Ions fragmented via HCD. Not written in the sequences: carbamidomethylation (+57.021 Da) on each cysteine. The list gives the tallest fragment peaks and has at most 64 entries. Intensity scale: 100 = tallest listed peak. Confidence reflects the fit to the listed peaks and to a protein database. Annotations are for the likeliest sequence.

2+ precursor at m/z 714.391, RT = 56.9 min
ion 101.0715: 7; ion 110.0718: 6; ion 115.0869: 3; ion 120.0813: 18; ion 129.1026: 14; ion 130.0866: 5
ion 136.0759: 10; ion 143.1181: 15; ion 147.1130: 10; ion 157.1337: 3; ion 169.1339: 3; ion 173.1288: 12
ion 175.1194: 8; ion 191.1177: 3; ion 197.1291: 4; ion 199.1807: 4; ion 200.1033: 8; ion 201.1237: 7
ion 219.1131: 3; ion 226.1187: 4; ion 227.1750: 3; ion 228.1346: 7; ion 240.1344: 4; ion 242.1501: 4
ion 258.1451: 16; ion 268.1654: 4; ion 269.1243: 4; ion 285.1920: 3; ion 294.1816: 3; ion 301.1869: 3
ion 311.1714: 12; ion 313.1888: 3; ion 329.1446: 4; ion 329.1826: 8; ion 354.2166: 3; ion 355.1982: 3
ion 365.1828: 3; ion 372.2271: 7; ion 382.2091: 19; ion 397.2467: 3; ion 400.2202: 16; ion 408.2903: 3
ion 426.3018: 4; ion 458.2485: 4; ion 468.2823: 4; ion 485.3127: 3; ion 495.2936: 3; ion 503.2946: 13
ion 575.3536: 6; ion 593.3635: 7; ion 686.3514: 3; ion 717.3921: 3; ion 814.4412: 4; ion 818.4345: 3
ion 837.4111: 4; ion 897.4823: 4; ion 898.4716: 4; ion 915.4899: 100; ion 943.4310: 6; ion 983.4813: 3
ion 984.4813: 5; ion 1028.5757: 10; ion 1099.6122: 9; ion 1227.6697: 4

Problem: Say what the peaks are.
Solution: 175.1194 [y1 +R], 503.2946 [y4 +LQS], 717.3921 [y6 +VD], 818.4345 [y7 +T], 915.4899 [y8 +P], 458.2485 [y8^2], 1028.5757 [y9 +I], 1099.6122 [y10 +A], 1227.6697 [y12 +GA], 201.1237 [b2 +SL], 258.1451 [b3 +G], 329.1826 [b4 +A], 400.2202 [b5 +A], 897.4823 [y8-18], 898.4716 [y8-17], 240.1344 [b3-18], 311.1714 [b4-18], 382.2091 [b5-18], 495.2936 [b6-18], 173.1288 [a2], 301.1869 [a4], 372.2271 [a5], 200.1033 [int GAA], 242.1501 [int LQ], 313.1888 [int LGAA], 101.0715 [Imm-Q]

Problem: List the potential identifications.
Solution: SLGAAIPTVDLQSR
ID confidence: 90%

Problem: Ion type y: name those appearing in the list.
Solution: y1, y4, y6, y7, y8, y9, y10 and y12.